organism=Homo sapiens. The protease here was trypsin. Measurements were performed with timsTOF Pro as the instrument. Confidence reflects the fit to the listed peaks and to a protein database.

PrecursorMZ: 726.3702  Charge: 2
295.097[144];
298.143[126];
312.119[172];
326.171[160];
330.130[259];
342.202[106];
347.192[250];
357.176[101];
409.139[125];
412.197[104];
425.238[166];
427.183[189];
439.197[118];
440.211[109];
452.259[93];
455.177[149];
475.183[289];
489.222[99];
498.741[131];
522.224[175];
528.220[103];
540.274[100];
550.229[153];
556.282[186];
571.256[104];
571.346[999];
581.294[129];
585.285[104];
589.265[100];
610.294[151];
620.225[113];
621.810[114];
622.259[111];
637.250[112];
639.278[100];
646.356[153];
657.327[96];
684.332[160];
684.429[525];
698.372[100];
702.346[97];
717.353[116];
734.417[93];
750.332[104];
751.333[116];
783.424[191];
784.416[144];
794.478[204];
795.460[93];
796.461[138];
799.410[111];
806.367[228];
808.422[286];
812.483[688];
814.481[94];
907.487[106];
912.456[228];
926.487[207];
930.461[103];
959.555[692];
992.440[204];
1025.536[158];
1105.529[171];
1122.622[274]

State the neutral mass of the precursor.
1450.726 Da [(m/z − 1.00728) × 2].

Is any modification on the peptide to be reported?
Yes. On the peptide: cyclisation to pyroglutamate on the N-terminus.

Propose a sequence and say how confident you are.
[Gln->pyro-Glu]-QVSELEHWIAEK
Conf.: 99%

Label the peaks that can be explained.
b3 (298.14) | y3 (347.19) | b4 (427.18) | b5 (540.27) | y5 (646.36) | parent-18^2 (717.35) | y6 (783.42) | b7 (806.37) | y7 (912.46) | b8 (992.44) | y8 (1025.54) | b9 (1105.53)
Probably co-isolated: MLDQTLLDLNEM[Oxidation] [z=2] - y2 (295.10) | y3 (409.14) | y4 (522.22) | b5 (589.27) | y5 (637.25) | b6 (702.35) | y6 (750.33) | b8 (930.46)